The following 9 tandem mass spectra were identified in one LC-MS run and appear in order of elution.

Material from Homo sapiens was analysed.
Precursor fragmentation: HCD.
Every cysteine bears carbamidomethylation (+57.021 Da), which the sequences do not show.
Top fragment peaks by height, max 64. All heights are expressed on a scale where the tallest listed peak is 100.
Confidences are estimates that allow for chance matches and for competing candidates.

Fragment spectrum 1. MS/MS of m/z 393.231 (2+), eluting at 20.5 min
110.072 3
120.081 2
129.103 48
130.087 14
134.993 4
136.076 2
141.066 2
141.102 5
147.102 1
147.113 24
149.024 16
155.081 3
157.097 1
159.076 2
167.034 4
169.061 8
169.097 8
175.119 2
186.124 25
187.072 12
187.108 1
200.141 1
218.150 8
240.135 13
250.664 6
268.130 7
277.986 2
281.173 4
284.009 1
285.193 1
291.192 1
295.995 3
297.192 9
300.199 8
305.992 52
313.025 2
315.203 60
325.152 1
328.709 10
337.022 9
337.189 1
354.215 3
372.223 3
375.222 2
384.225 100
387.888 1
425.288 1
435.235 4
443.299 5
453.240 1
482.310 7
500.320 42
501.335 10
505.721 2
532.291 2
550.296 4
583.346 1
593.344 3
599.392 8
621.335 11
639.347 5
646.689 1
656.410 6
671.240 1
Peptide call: EGVGKPAK, confident, 99%
Modifications: none | Chemical formula: C34H60N10O11 | Monoisotopic mass: 784.4443 Da | Species: Homo sapiens | Precursor neutral mass: 784.447 Da
Identified fragments: 129.103 is y1-H2O; 130.087 is y1-NH3; 141.102 is PA-CO internal; 147.113 is y1; 157.097 is GV internal; 159.076 is a2; 169.061 is b2-H2O; 169.097 is PA internal; 186.124 is GK internal; 187.072 is b2; 200.141 is y2-H2O; 218.150 is y2; 250.664 is y5^2+; 268.130 is b3-H2O; 285.193 is VGK internal; 297.192 is y3-H2O; 300.199 is y6^2+; 315.203 is y3; 325.152 is b4-H2O; 328.709 is y7^2+; 354.215 is GKPA internal; 384.225 is precursor-H2O^2+; 425.288 is y4-H2O; 443.299 is y4; 500.320 is y5; 550.296 is b6-H2O; 599.392 is y6; 621.335 is b7-H2O; 639.347 is b7; 656.410 is y7

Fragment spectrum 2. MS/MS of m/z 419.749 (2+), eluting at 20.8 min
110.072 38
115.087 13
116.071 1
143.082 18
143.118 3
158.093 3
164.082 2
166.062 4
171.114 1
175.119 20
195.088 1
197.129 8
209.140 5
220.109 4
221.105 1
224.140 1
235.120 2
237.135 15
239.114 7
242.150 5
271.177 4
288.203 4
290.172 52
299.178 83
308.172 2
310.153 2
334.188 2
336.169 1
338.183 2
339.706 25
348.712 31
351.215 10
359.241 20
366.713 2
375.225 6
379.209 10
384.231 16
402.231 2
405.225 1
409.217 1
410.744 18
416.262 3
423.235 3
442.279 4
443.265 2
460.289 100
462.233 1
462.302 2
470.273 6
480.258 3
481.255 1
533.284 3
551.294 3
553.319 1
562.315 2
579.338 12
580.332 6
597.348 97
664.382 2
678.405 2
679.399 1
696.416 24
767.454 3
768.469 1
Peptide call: AAVHTAIR, confident, 99%
Modifications: none | Chemical formula: C36H63N13O10 | Monoisotopic mass: 837.4821 Da | Species: Homo sapiens | Precursor neutral mass: 837.483 Da
Identified fragments: 110.072 is immonium H; 115.087 is a2; 143.082 is b2; 143.118 is AV-CO internal; 158.093 is y1-NH3; 171.114 is AV internal; 175.119 is y1; 209.140 is VH-CO internal; 221.105 is HT-H2O internal; 224.140 is b3-H2O; 237.135 is VH internal; 239.114 is HT internal; 242.150 is b3; 271.177 is y2-NH3; 288.203 is y2; 290.172 is y5-H2O^2+; 299.178 is y5^2+; 308.172 is AVH internal; 310.153 is HTA internal; 338.183 is VHT internal; 339.706 is y6-H2O^2+; 348.712 is y6^2+; 351.215 is a4; 359.241 is y3; 375.225 is y7-H2O^2+; 379.209 is b4; 384.231 is y7^2+; 410.744 is precursor-H2O^2+; 423.235 is HTAI internal; 442.279 is y4-H2O; 443.265 is y4-NH3; 460.289 is y4; 480.258 is b5; 533.284 is b6-H2O; 551.294 is b6; 579.338 is y5-H2O; 597.348 is y5; 664.382 is b7; 678.405 is y6-H2O; 696.416 is y6; 767.454 is y7

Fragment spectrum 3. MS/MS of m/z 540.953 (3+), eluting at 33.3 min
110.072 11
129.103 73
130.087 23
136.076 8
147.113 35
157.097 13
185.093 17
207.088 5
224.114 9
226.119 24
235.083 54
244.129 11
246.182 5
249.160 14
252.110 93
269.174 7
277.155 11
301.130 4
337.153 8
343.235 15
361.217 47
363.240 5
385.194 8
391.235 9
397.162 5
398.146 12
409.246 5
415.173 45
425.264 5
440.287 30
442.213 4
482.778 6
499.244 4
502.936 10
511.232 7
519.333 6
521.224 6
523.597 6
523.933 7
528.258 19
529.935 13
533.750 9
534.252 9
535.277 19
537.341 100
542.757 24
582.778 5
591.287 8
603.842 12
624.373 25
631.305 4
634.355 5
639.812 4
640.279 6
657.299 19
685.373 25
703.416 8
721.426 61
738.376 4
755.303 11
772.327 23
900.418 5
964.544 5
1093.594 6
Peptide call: NHYLEDKPSPPPVK, confident, 99%
Modifications: none | Chemical formula: C74H113N19O22 | Monoisotopic mass: 1619.8308 Da | Species: Homo sapiens | Precursor neutral mass: 1619.837 Da
Identified fragments: 110.072 is immonium H; 129.103 is y1-H2O; 130.087 is y1-NH3; 136.076 is immonium Y; 147.113 is y1; 157.097 is PS-CO internal; 185.093 is PS internal; 224.114 is a2; 235.083 is b2-NH3; 244.129 is DK internal; 246.182 is y2; 249.160 is YL-CO internal; 252.110 is b2; 269.174 is y5^2+; 277.155 is YL internal; 301.130 is HY internal; 343.235 is y3; 361.217 is y7^2+; 391.235 is PPPV internal; 397.162 is b3-H2O; 398.146 is b3-NH3; 415.173 is b3; 425.264 is y8^2+; 440.287 is y4; 482.778 is y9^2+; 499.244 is b8^2+; 502.936 is y13^3+; 511.232 is b4-NH3; 521.224 is YLED internal; 528.258 is b4; 533.750 is b9-H2O^2+; 534.252 is b9-H2O^2+ iso1; 535.277 is precursor-NH3^3+; 537.341 is y5; 542.757 is b9^2+; 591.287 is b10^2+; 603.842 is y11^2+; 624.373 is y6; 639.812 is b11^2+; 640.279 is b5-NH3; 657.299 is b5; 685.373 is y12^2+; 703.416 is y7-H2O; 721.426 is y7; 755.303 is b6-NH3; 772.327 is b6; 900.418 is b7; 964.544 is y9; 1093.594 is y10

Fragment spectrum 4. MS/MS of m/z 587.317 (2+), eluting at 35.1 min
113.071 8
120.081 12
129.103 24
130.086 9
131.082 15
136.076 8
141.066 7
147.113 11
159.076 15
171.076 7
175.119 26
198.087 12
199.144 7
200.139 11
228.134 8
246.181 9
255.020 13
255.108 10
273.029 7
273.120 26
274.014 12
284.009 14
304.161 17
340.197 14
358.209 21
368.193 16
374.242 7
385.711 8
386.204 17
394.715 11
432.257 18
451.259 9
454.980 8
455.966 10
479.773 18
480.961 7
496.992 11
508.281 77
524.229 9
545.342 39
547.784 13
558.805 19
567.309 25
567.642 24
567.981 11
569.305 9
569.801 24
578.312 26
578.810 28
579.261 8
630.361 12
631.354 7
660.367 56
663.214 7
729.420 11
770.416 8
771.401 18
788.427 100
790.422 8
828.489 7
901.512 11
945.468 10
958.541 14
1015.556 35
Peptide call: GTGGIQDLKER, confident, 99%
Modifications: none | Chemical formula: C48H84N16O18 | Monoisotopic mass: 1172.6149 Da | Species: Homo sapiens | Precursor neutral mass: 1172.619 Da
Identified fragments: 131.082 is a2; 141.066 is b2-H2O; 159.076 is b2; 175.119 is y1; 198.087 is b3-H2O; 228.134 is GGI internal; 255.108 is b4-H2O; 273.120 is b4; 304.161 is y2; 358.209 is a5; 368.193 is b5-H2O; 385.711 is y6-H2O^2+; 386.204 is b5; 394.715 is y6^2+; 432.257 is y3; 451.259 is y7^2+; 479.773 is y8^2+; 508.281 is y9^2+; 545.342 is y4; 558.805 is y10^2+; 578.312 is precursor-H2O^2+; 578.810 is precursor-H2O^2+ iso1; 660.367 is y5; 770.416 is y6-H2O; 771.401 is y6-NH3; 788.427 is y6; 901.512 is y7; 958.541 is y8; 1015.556 is y9

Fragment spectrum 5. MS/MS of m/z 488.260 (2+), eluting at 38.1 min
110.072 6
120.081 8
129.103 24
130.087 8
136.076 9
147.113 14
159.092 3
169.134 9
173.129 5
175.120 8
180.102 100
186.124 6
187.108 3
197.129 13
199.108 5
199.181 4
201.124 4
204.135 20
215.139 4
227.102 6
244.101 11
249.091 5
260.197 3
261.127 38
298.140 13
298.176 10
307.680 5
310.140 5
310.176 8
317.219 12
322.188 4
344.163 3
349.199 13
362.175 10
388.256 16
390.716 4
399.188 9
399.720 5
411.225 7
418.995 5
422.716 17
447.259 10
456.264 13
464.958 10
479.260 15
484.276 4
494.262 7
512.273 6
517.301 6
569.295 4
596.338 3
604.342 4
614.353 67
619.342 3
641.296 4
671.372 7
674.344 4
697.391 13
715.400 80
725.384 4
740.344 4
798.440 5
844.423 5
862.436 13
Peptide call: LM[Oxidation]TPEALGK, probable, 90%
Modifications: oxidation on M2 | Chemical formula: C42H74N10O14S | Monoisotopic mass: 974.5107 Da | Species: Homo sapiens | Precursor neutral mass: 974.505 Da
Identified fragments: 129.103 is y1-H2O; 130.087 is y1-NH3; 147.113 is y1; 186.124 is y2-H2O; 187.108 is y2-NH3; 197.129 is b2-CH4SO; 199.108 is TP internal; 204.135 is y2; 227.102 is PE internal; 249.091 is M[Oxidation]T internal; 261.127 is b2; 298.140 is PEA internal; 298.176 is b3-CH4SO; 307.680 is y6^2+; 317.219 is y3; 344.163 is b3-H2O; 349.199 is y7-H2O^2+; 362.175 is b3; 388.256 is y4; 399.188 is TPEA internal; 411.225 is PEAL internal; 422.716 is y8-H2O^2+; 456.264 is precursor-CH4SO^2+; 479.260 is precursor-H2O^2+; 517.301 is y5; 596.338 is y6-H2O; 614.353 is y6; 641.296 is b6-H2O; 697.391 is y7-H2O; 715.400 is y7; 798.440 is y8-CH4SO; 844.423 is y8-H2O; 862.436 is y8

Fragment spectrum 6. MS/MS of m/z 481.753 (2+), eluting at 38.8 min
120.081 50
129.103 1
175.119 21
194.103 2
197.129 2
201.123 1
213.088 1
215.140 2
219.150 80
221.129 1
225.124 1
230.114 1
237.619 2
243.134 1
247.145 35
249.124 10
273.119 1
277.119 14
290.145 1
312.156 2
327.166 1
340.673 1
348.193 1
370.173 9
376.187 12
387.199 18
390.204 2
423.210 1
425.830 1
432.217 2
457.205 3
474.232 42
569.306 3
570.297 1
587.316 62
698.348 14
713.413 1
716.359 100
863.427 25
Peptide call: VFELSPDR, confident, 99%
Modifications: none | Chemical formula: C43H67N11O14 | Monoisotopic mass: 961.4869 Da | Species: Homo sapiens | Precursor neutral mass: 961.491 Da
Identified fragments: 120.081 is immonium F; 175.119 is y1; 201.123 is LS internal; 213.088 is PD internal; 215.140 is EL-CO internal; 219.150 is a2; 225.124 is EL-H2O internal; 237.619 is y4^2+; 243.134 is EL internal; 247.145 is b2; 249.124 is FE-CO internal; 273.119 is y2-NH3; 277.119 is FE internal; 290.145 is y2; 348.193 is a3; 370.173 is y3-NH3; 376.187 is b3; 387.199 is y3; 390.204 is FEL internal; 423.210 is y7-H2O^2+; 432.217 is y7^2+; 457.205 is y4-NH3; 474.232 is y4; 569.306 is y5-H2O; 587.316 is y5; 698.348 is y6-H2O; 716.359 is y6; 863.427 is y7

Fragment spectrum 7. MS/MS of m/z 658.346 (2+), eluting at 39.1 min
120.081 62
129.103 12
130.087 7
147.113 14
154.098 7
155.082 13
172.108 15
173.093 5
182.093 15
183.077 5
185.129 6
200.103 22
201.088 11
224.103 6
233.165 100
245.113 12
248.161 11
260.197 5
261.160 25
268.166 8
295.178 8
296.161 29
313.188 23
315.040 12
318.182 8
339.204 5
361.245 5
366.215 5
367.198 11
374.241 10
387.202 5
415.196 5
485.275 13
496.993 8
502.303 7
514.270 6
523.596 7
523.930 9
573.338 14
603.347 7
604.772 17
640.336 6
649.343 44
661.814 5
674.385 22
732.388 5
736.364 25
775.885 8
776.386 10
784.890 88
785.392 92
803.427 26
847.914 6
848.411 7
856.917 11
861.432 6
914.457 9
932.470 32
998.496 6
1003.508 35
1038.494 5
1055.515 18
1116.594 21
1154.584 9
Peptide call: QALAEETAQNLK, confident, 99%
Modifications: none | Chemical formula: C55H94N16O21 | Monoisotopic mass: 1314.6779 Da | Species: Homo sapiens | Precursor neutral mass: 1314.677 Da
Identified fragments: 129.103 is y1-H2O; 130.087 is y1-NH3; 147.113 is y1; 172.108 is a2; 182.093 is b2-H2O; 183.077 is b2-NH3; 200.103 is b2; 260.197 is y2; 295.178 is b3-H2O; 296.161 is b3-NH3; 313.188 is b3; 366.215 is b4-H2O; 367.198 is b4-NH3; 374.241 is y3; 415.196 is TAQN internal; 485.275 is y4-NH3; 502.303 is y4; 573.338 is y5; 649.343 is precursor-H2O^2+; 674.385 is y6; 803.427 is y7; 914.457 is y8-H2O; 932.470 is y8; 1003.508 is y9; 1038.494 is b10-H2O; 1116.594 is y10

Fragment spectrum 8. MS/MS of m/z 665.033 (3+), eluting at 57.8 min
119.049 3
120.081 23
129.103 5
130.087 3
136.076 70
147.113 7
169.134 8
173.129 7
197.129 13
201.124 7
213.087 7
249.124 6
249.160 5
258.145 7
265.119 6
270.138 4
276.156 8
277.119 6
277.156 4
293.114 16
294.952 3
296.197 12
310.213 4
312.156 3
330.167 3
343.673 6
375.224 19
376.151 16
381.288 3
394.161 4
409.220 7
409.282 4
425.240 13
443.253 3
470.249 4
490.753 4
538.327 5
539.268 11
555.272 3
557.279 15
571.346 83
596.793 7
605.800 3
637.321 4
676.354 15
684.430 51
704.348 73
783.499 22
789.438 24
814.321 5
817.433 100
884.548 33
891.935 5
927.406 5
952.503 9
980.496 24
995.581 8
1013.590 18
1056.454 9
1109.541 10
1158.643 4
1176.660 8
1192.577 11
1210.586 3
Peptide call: RQNASFLYETVLPVVEK, confident, 99%
Modifications: none | Chemical formula: C91H145N23O27 | Monoisotopic mass: 1992.0680 Da | Species: Homo sapiens | Precursor neutral mass: 1992.077 Da
Identified fragments: 120.081 is immonium F; 129.103 is y1-H2O; 130.087 is y1-NH3; 136.076 is immonium Y; 147.113 is y1; 169.134 is PV-CO internal; 173.129 is TV-CO internal; 197.129 is PV internal; 201.124 is TV internal; 249.160 is LY-CO internal; 258.145 is y2-H2O; 265.119 is YE-CO internal; 270.138 is b5-H2O^2+; 276.156 is y2; 277.156 is LY internal; 293.114 is YE internal; 296.197 is PVV internal; 310.213 is VLP internal; 312.156 is ETV-H2O internal; 330.167 is ETV internal; 343.673 is b6-H2O^2+; 375.224 is y3; 376.151 is YET-H2O internal; 394.161 is YET internal; 409.220 is b7^2+; 409.282 is VLPV internal; 425.240 is PVVE internal; 443.253 is ETVL internal; 470.249 is b4; 490.753 is b8^2+; 539.268 is b5-H2O; 555.272 is b9^2+; 557.279 is b5; 571.346 is y5; 596.793 is b10-H2O^2+; 605.800 is b10^2+; 676.354 is a6; 684.430 is y6; 704.348 is b6; 783.499 is y7; 789.438 is a7; 817.433 is b7; 884.548 is y8; 952.503 is a8; 980.496 is b8; 995.581 is y9-H2O; 1013.590 is y9; 1109.541 is b9; 1158.643 is y10-H2O; 1176.660 is y10; 1192.577 is b10-H2O; 1210.586 is b10

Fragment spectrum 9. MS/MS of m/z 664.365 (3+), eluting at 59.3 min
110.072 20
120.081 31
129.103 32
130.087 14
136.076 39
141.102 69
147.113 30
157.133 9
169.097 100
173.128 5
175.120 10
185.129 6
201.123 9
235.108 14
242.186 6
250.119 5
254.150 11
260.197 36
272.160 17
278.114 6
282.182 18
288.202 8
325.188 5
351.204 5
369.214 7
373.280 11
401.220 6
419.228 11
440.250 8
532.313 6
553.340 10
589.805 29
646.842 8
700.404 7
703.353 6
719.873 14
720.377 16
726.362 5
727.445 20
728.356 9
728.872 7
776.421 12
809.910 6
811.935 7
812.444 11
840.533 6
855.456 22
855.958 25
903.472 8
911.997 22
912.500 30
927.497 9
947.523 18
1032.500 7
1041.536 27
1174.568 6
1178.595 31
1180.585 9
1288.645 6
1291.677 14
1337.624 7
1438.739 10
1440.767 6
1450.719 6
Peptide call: PALSAIFLHNNYNYILK, confident, 99%
Modifications: none | Chemical formula: C95H143N23O24 | Monoisotopic mass: 1990.0676 Da | Species: Homo sapiens | Precursor neutral mass: 1990.073 Da
Identified fragments: 110.072 is immonium H; 120.081 is immonium F; 129.103 is y1-H2O; 130.087 is y1-NH3; 136.076 is immonium Y; 141.102 is a2; 147.113 is y1; 157.133 is AL-CO internal; 169.097 is b2; 173.128 is LS-CO internal; 185.129 is AL internal; 201.123 is LS internal; 242.186 is y2-H2O; 250.119 is NY-CO internal; 254.150 is ALS-H2O internal; 260.197 is y2; 272.160 is ALS internal; 278.114 is NY internal; 282.182 is b3; 351.204 is b4-H2O; 369.214 is b4; 373.280 is y3; 419.228 is SAIF internal; 440.250 is b5; 553.340 is b6; 589.805 is y9^2+; 700.404 is b7; 719.873 is y11^2+; 720.377 is y11^2+ iso1; 776.421 is y12^2+; 809.910 is b14^2+; 811.935 is y13^2+; 855.456 is y14^2+; 855.958 is y14^2+ iso1; 911.997 is y15^2+; 912.500 is y15^2+ iso1; 927.497 is y7; 947.523 is y16^2+; 1041.536 is y8; 1178.595 is y9; 1291.677 is y10; 1438.739 is y11